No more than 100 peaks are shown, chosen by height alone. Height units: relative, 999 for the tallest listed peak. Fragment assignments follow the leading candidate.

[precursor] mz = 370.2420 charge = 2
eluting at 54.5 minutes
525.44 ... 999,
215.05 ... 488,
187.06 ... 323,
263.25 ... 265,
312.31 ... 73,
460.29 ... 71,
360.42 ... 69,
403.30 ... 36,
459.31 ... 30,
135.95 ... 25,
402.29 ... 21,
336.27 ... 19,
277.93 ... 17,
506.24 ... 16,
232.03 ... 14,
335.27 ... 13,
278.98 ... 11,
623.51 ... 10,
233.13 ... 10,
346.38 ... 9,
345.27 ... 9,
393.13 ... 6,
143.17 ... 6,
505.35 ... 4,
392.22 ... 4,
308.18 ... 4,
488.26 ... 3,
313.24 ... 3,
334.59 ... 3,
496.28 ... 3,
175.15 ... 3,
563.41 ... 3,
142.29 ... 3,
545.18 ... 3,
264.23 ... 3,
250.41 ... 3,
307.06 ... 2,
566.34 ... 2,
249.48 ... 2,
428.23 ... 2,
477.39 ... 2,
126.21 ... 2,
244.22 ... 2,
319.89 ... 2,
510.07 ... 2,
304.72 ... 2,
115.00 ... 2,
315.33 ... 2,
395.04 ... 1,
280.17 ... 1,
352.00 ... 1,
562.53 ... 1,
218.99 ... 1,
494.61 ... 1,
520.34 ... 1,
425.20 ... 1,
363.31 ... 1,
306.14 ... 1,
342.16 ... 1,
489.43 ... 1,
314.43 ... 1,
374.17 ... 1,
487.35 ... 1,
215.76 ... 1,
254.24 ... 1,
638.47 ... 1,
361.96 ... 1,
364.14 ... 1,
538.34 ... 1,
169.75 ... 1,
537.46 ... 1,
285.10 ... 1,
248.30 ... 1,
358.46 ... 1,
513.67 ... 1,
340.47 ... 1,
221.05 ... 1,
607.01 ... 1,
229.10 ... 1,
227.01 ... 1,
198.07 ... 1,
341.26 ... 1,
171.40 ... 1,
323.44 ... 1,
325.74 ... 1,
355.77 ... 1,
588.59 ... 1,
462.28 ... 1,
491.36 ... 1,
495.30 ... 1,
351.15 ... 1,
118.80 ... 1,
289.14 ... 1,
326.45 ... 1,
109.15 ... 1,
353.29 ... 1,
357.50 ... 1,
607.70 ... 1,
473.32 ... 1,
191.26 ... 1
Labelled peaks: 525.44 (y5), 263.25 (y5++), 312.31 (b3 +TLP), 187.06 (a2), 215.05 (b2 or y4++)
Proposed sequence: TLPIAPK (prob. 0.70)
Neutral mass: 738.469 Da

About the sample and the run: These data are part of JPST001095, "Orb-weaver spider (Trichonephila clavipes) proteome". The origin of the sample is Trichonephila clavipes. Experimental condition: material: dragline silk. Proteins were digested with trypsin. Note that the instrument was LTQ Orbitrap. Fragment m/z values are accurate only to about 0.5.